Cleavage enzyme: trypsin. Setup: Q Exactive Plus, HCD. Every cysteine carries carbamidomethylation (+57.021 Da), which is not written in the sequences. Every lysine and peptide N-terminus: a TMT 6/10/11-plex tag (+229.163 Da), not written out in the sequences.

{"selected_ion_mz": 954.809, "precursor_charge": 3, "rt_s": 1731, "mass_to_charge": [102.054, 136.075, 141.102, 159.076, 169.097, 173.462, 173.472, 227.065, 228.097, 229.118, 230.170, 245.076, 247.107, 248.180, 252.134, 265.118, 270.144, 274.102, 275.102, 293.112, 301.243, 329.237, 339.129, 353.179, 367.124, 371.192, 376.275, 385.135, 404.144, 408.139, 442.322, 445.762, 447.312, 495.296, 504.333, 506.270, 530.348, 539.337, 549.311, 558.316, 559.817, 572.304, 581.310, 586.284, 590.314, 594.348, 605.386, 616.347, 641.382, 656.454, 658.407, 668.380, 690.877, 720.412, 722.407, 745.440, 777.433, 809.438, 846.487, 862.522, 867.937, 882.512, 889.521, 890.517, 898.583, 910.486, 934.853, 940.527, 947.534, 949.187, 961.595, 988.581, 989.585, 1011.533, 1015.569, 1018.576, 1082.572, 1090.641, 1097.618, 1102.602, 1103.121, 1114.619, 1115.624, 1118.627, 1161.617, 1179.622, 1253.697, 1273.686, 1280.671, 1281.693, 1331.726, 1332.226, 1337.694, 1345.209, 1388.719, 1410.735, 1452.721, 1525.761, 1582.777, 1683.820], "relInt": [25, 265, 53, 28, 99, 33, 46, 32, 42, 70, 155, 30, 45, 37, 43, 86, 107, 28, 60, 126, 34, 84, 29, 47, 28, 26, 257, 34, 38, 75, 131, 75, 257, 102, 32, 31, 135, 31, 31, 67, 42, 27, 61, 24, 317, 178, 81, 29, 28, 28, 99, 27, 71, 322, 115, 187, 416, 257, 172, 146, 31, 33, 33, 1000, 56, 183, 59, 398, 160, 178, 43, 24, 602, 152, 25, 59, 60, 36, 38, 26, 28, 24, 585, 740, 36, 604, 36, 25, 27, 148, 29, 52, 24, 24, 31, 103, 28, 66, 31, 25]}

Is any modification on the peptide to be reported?
Yes. Mods: oxidation on M20.

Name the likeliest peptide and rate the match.
1. VLYDGLVEYEDGTPATTSQM[Oxidation]AK (highly likely)

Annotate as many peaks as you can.
b6 (890.517), b8 (1118.627), y9 (1179.622), b7 (989.585), y9-CH4SO (1115.624), b5 (777.433), b4 (720.412), y9++ (590.314), imm. Y (136.075), y1 (376.275), y5 (809.438), y2 (447.312), y5-CH4SO (745.440), y6 (910.486), y3 (594.348), y6-CH4SO (846.487), y7-CH4SO (947.534), cleaved tag (230.170), y7 (1011.533), b9 (1281.693), a6 (862.522), y3-CH4SO (530.348), b2 (442.322), int EY (293.112), y4 (722.407), int TPA (270.144), b10 (1410.735), y4-CH4SO (658.407), int PA (169.097), int EY-CO (265.118), b1 (329.237), b3 (605.386), int YED (408.139), int VE (229.118), y9-CH4SO++ (558.316), b11 (1525.761), y9-H2O++ (581.310), int EY-H2O (275.102), y8 (1082.572), y8-CH4SO (1018.576), int PA-CO (141.102), a7 (961.595), int TPA-H2O (252.134), y9-H2O (1161.617), a9 (1253.697), a1 (301.243), int ED-H2O (227.065), b12 (1582.777), y7++ (506.270), y12-CH4SO (1388.719), int ED (245.076), int GT (159.076), int DGT (274.102), y12 (1452.721), y10 (1280.671), int TPAT (371.192), imm. E (102.054), b13 (1683.820), y11-CH4SO (1273.686), y11 (1337.694), int PATTSQ (586.284)

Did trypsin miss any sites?
Zero.

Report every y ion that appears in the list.
y1, y2, y3, y4, y5, y6, y7, y8, y9, y10, y11 and y12.

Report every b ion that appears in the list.
b1, b2, b3, b4, b5, b6, b7, b8, b9, b10, b11, b12 and b13.

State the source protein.
quinol--cytochrome-c reductase (CTHT_0059510, G0SES2, Chaetomium thermophilum), residues 238 to 259.